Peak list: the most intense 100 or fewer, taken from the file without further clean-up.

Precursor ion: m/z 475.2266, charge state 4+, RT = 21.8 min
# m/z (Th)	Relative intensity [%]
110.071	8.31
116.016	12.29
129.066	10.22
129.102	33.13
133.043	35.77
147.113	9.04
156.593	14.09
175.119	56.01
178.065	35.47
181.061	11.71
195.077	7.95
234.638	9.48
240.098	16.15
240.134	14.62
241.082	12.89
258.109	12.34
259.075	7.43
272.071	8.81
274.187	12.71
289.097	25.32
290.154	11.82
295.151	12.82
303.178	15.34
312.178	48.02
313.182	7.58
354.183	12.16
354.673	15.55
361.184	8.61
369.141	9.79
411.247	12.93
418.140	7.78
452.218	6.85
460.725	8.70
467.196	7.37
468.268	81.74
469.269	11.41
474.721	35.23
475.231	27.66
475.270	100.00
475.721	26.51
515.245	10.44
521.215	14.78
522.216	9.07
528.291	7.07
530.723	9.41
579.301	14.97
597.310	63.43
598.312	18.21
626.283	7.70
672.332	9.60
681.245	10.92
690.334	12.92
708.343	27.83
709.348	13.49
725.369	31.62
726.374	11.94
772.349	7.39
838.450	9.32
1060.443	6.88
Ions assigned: 175.119 y1 | 312.178 y2 | 156.593 y2²⁺ | 411.247 y3 | 468.268 y4 | 234.638 y4²⁺ | 597.310 y5 | 725.369 y6 | 838.450 y7 | 289.097 b2 | 418.140 b3 | 1060.443 b8 | 530.723 b8²⁺ | 295.151 y2-NH3 | 579.301 y5-H2O | 290.154 y5-H2O²⁺ | 708.343 y6-NH3 | 354.183 y6-H2O²⁺ | 354.673 y6-NH3²⁺ | 272.071 b2-NH3 | 133.043 a1 | 240.098 internal QE-H2O | 258.109 internal QE | 515.245 internal EQKE | 110.071 H immonium | 313.182 y2 13C | 469.269 y4 13C | 598.312 y5 13C | 709.348 y6-NH3 13C | 726.374 y6 13C
Peptide candidates:
#1 C(cam)QEQKEEQLQEGVHR (0.99)
Monoisotopic mass: 1896.8748 Da; Share of listed intensity explained: 56%; Residues the ladder does not order: C1-Q2, Q4-Q8

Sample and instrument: Species: Homo sapiens. Recorded for this sample: clinical group: histologically normal; time: adult; material: pancreas; extract: basic reversed-phase peptide fractionation; method: basic reversed-phase fractionation, LTQ Orbitrap Elite; fraction: 09. Proteolysis: trypsin. The data were collected using HCD fragmentation.